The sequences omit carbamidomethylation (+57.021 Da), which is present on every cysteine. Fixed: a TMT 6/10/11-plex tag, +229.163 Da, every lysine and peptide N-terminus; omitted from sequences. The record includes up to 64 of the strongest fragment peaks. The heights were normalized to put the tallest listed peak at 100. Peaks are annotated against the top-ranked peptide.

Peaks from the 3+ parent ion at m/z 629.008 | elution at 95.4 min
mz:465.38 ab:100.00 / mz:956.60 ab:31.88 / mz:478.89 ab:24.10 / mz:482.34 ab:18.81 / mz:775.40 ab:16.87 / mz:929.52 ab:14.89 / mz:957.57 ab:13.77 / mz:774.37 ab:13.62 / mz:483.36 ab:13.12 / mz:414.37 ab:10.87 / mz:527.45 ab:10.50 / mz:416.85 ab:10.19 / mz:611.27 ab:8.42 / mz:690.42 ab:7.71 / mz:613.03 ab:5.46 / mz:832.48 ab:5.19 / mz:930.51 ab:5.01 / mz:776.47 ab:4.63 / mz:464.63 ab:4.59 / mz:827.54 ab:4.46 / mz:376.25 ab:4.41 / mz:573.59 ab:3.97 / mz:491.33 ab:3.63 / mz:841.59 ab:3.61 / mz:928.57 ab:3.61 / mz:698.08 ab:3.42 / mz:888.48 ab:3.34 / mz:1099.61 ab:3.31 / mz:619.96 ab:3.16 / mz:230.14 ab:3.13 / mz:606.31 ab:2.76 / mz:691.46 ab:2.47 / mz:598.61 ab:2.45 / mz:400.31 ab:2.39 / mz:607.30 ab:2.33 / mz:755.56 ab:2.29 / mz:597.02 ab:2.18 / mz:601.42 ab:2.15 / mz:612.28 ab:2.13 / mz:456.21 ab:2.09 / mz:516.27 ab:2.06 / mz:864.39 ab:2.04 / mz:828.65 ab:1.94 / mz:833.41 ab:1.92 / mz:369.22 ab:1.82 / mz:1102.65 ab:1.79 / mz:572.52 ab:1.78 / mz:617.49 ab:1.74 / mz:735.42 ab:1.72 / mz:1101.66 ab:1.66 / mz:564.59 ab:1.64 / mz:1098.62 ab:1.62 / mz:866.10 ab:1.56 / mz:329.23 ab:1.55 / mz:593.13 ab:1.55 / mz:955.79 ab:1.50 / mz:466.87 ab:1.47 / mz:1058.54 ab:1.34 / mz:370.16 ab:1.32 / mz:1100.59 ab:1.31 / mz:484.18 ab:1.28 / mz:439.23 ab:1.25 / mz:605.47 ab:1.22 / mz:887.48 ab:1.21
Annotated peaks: 376.25 = y1, 491.33 = y2, 606.31 = y3, 832.48 = y5, 416.85 = y5²⁺, 929.52 = y6, 465.38 = y6²⁺, 1058.54 = y7, 598.61 = y8²⁺, 414.37 = b2, 690.42 = b4, 827.54 = b5, 956.60 = b6, 478.89 = b6²⁺, 698.08 = b10²⁺, 755.56 = b11²⁺, 527.45 = b3 or b7²⁺, 691.46 = b4 13C, 828.65 = b5 13C, 833.41 = y5 13C, 930.51 = y6 13C, 957.57 = b6 13C
Putative IDs:
1) ALLYHEPPEDDK - confident
Formula: C80[13C]8H135N17[15N]2O26 | Explained intensity: 63% | Bond coverage: 8 of 11 | Species: Mus musculus | Measured neutral mass: 1884.002 Da | Specificity: one end was not made by the enzyme | Order not shown by the fragments: A1-L2, L3-Y4, P8-E9

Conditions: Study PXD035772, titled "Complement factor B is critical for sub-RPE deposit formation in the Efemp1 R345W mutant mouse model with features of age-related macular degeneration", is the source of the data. The sample was sourced from Mus musculus. Digestion was done with trypsin. Spectra were recorded on Orbitrap Fusion Lumos using CID fragmentation. Fragment m/z values are accurate only to about 0.5.